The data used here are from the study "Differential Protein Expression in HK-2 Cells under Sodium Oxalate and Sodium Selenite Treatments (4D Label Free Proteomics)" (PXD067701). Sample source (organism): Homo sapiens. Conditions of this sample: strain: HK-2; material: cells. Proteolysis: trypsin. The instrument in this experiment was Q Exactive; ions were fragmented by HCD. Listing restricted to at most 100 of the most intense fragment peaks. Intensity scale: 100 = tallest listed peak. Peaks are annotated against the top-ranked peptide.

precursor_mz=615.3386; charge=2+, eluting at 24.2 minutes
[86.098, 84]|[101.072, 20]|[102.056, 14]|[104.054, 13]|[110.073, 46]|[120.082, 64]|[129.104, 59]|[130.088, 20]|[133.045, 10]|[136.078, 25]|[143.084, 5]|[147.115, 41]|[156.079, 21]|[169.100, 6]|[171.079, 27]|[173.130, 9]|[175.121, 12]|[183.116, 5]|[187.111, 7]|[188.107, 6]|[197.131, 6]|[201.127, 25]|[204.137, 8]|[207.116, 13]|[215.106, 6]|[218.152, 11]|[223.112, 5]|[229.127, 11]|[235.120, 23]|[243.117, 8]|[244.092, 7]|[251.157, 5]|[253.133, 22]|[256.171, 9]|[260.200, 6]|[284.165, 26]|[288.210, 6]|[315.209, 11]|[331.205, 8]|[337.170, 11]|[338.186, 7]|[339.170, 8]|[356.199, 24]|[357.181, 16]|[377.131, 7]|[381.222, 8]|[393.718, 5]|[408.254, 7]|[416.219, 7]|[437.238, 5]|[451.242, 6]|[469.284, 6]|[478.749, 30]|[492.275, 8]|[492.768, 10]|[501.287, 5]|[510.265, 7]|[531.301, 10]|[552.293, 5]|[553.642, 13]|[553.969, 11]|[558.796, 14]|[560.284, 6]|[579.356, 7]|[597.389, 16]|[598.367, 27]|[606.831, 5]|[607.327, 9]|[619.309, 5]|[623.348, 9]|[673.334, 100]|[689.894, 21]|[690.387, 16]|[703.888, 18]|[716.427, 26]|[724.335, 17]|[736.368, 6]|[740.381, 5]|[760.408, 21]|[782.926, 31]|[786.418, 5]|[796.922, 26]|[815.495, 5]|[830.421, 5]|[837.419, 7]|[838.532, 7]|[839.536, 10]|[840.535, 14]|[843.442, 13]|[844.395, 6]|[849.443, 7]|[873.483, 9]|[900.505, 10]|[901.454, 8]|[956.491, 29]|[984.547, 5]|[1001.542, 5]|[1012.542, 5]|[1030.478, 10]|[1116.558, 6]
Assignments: Imm-L/I at 86.098, y1-H2O at 129.104, Imm-H at 110.073, y1 at 147.115, a2 at 201.127, Imm-Y at 136.078, y6 at 760.408, Imm-Q at 101.072, y1-NH3 at 130.088, b3 at 357.181, Imm-E at 102.056, y9²⁺ at 558.796, y2 at 218.152, y8-NH3²⁺ at 492.768, y7 at 873.483, y5 at 623.348, b5 at 607.327, b3-H2O at 339.170, y3 at 381.222, y8-H2O²⁺ at 492.275, y4 at 510.265, b7-H2O²⁺ at 416.219, b7 at 849.443, y9 at 1116.558, p-NH3²⁺ at 606.831, y7²⁺ at 437.238, y8²⁺ at 501.287, y8 at 1001.542
Leading candidate: IDQLHLEYAK
How sure: 99%
Other candidates: -
Modified residues: none
Molecular formula: C56H88N14O17
Calculated monoisotopic mass: 1228.6452 Da
Error: +14.2 ppm
Matched intensity: 34%
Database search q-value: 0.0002
Protein's organism: Homo sapiens
Precursor neutral mass: 1228.663 Da
Stretches of unproven order: none